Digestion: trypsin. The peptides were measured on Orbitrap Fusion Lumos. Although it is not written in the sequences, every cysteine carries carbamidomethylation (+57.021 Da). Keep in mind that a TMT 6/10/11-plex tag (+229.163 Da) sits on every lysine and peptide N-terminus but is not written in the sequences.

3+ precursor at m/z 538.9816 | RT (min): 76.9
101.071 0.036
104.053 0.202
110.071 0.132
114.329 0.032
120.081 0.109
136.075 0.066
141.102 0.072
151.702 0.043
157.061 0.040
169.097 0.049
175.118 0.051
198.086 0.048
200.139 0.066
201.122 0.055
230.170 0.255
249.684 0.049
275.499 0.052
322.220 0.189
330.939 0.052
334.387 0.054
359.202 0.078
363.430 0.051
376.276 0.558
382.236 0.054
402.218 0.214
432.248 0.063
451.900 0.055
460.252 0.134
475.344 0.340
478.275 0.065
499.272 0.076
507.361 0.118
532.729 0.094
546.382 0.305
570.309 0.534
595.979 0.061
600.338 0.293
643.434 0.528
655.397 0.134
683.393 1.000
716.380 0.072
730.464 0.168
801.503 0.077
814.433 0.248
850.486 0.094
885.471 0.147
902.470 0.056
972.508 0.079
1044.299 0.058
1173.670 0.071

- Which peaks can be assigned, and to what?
  * 376.276 = y1
* 475.344 = y2
* 546.382 = y3
* 643.434 = y4
* 322.220 = y4 2+
* 730.464 = y5
* 801.503 = y6
* 402.218 = b2
* 499.272 = b3
* 570.309 = b4
* 683.393 = b5
* 814.433 = b6
* 885.471 = b7
* 972.508 = b8
* 655.397 = a5
* 141.102 = PA-CO internal
* 169.097 = PA internal
* 104.053 = imm(M)
* 230.170 = whole tag

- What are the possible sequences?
  GDPALMASPAVK
Probability correct: 0.99
Next best: n/a

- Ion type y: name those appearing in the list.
  y1, y2, y3, y4, y5 and y6.

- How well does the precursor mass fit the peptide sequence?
  Calculated m/z: 538.9812; error: +0.8 ppm.

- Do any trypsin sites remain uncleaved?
  No site was missed.